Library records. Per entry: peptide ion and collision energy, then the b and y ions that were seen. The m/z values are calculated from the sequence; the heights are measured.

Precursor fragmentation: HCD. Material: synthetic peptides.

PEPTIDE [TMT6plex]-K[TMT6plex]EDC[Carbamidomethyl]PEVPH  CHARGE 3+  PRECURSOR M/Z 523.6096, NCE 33
156.0768/16 = y_1+
253.1295/38 = y_2+
352.1979/1 = y_3+
358.7390/1 = b_2++
416.2525/19 = b_3++
496.2678/19 = b_4++
544.7942/2 = b_5++
609.3155/100 = b_6++
658.8497/62 = b_7++
707.3760/1 = b_8++
831.4976/1 = b_3+

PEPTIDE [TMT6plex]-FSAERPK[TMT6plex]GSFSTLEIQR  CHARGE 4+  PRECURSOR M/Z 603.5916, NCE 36
175.1190/66 = y_1+
303.1775/7 = y_2+
377.2386/7 = b_1+
410.7294/28 = b_5++
416.2616/45 = y_3+
464.2707/10 = b_2+
473.6100/3 = b_9+++
522.6329/7 = b_10+++
535.3077/14 = b_3+
545.3042/38 = y_4+
551.6436/14 = b_11+++
583.3387/17 = y_13+++
585.3261/34 = b_12+++
623.0208/31 = b_13+++
658.3882/28 = y_5+
664.3503/17 = b_4+
666.0350/100 = b_14+++
679.0427/10 = y_16+++
703.7297/14 = b_15+++
746.4159/24 = b_16+++
759.4359/17 = y_6+
796.4539/38 = y_12++
826.9617/7 = b_11++
846.4680/17 = y_7+
877.4855/10 = b_12++
934.0275/7 = b_13++
993.5364/7 = y_8+
998.5488/21 = b_14++
1137.5898/3 = y_10+

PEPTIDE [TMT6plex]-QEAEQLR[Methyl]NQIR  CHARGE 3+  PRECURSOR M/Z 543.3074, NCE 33
175.1190/100 = y_1+
288.2030/10 = y_2+
350.7143/2 = y_5++
358.2288/15 = b_1+
407.2563/3 = y_6++
416.2616/8 = y_3+
471.2856/67 = y_7++
487.2714/47 = b_2+
530.3045/47 = y_4+
549.8089/14 = b_7++
558.3085/46 = b_3+
571.3254/52 = y_9++
606.8303/18 = b_8++
635.8467/17 = y_10++
670.8596/81 = b_9++
687.3511/45 = b_4+
727.4017/68 = b_10++
815.4097/19 = b_5+

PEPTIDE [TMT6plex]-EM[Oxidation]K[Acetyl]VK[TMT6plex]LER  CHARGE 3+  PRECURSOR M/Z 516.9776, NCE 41
175.1190/100 = y_1+
304.1616/7 = y_2+
338.6805/2 = b_3++
359.2128/20 = b_1+
387.7554/5 = y_4++
417.2456/6 = y_3+
437.2896/6 = y_5++
506.2482/1 = b_2+
522.3423/17 = y_6++
566.8436/8 = b_5++
623.3857/2 = b_6++
676.3538/3 = b_3+
687.9070/3 = b_7++
774.5035/2 = y_4+
873.5719/1 = y_5+

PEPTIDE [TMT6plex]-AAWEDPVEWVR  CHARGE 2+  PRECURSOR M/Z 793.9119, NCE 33
175.1190/19 = y_1+
301.2073/14 = b_1+
372.2444/13 = b_2+
460.2667/10 = y_3+
558.3237/4 = b_3+
687.3663/4 = b_4+
785.4304/100 = y_6+
802.3933/68 = b_5+
900.4574/4 = y_7+
998.5145/4 = b_7+
1127.5570/12 = b_8+
1215.5793/3 = y_9+

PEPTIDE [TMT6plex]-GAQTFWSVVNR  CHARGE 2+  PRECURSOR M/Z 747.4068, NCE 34
175.1190/100 = y_1+
287.1917/50 = b_1+
358.2288/50 = b_2+
486.2874/50 = b_3+
487.2987/25 = y_4+
587.3350/50 = b_4+
734.4034/75 = b_5+
1008.5261/75 = y_8+

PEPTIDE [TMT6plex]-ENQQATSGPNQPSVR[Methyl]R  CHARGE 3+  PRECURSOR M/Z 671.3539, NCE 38
173.1215/3 = y_2++
175.1190/100 = y_1+
222.6557/5 = y_3++
314.6981/49 = y_5++
345.2357/4 = y_2+
359.2128/54 = b_1+
378.7274/13 = y_6++
435.7488/2 = y_7++
444.3041/3 = y_3+
473.2557/48 = b_2+
484.2752/39 = y_8++
512.7859/36 = y_9++
531.3362/5 = y_4+
556.3020/22 = y_10++
601.3143/95 = b_3+
606.8258/17 = y_11++
628.3889/62 = y_5+
642.3444/22 = y_12++
706.3737/16 = y_13++
729.3729/100 = b_4+
756.4475/10 = y_6+
770.4030/11 = y_14++
800.4100/90 = b_5+
827.4244/37 = y_15++
870.4904/5 = y_7+
901.4577/51 = b_6+
919.4713/34 = b_15++
967.5432/6 = y_8+
988.4897/43 = b_7+
1024.5647/7 = y_9+
1045.5111/45 = b_8+
1111.5967/7 = y_10+
1212.6444/5 = y_11+
1256.6068/9 = b_10+
1283.6815/4 = y_12+
1384.6654/7 = b_11+

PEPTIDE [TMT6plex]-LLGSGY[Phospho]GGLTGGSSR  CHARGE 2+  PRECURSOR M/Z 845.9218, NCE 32
175.1190/24 = y_1+
262.1510/10 = y_2+
343.2543/100 = b_1+
349.1830/7 = y_3+
406.2045/10 = y_4+
456.3383/67 = b_2+
463.2259/24 = y_5+
513.3598/26 = b_3+
564.2736/17 = y_6+
600.3918/16 = b_4+
657.4133/6 = b_5+
674.7983/2 = y_14++
677.3577/6 = y_7+
734.3792/4 = y_8+
791.4006/11 = y_9+
900.4429/6 = b_6+
957.4644/4 = b_7+
1014.4859/7 = b_8+
1034.4303/3 = y_10+
1091.4518/10 = y_11+
1127.5699/11 = b_9+
1178.4838/11 = y_12+
1228.6177/3 = b_10+
1235.5052/32 = y_13+
1285.6390/2 = b_11+
1342.6605/3 = b_12+
1348.5892/29 = y_14+
1429.6926/1 = b_13+
1516.7246/7 = b_14+

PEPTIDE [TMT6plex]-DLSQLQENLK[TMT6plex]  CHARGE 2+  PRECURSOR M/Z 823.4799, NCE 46
345.1971/100 = b_1+
376.2757/21 = y_1+
458.2812/29 = b_2+
489.3598/9 = y_2+
545.3132/32 = b_3+
603.4027/5 = y_3+
673.3718/36 = b_4+
732.4453/3 = y_4+
786.4559/9 = b_5+
860.5039/2 = y_5+
914.5145/5 = b_6+
1043.5570/1 = b_7+

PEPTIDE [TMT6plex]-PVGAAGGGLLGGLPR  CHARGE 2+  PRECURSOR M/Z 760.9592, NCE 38
175.1190/28 = y_1+
272.1717/67 = y_2+
327.2230/6 = b_1+
385.2558/10 = y_3+
426.2914/75 = b_2+
442.2773/11 = y_4+
483.3128/58 = b_3+
499.2987/21 = y_5+
554.3500/53 = b_4+
612.3828/10 = y_6+
625.3871/38 = b_5+
682.4086/21 = b_6+
739.4300/19 = b_7+
782.4883/7 = y_8+
796.4515/68 = b_8+
839.5098/14 = y_9+
896.5312/44 = y_10+
909.5355/70 = b_9+
967.5684/53 = y_11+
1022.6196/20 = b_10+
1038.6055/27 = y_12+
1079.6411/17 = b_11+
1095.6270/100 = y_13+
1136.6625/52 = b_12+
1194.6953/33 = y_14+
1249.7466/23 = b_13+

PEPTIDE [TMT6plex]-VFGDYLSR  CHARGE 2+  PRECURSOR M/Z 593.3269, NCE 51
175.1190/72 = y_1+
262.1510/15 = y_2+
329.2386/46 = b_1+
375.2350/6 = y_3+
476.3070/16 = b_2+
533.3285/15 = b_3+
538.2984/33 = y_4+
648.3555/100 = b_4+
653.3253/2 = y_5+
710.3468/3 = y_6+
811.4188/3 = b_5+
857.4152/2 = y_7+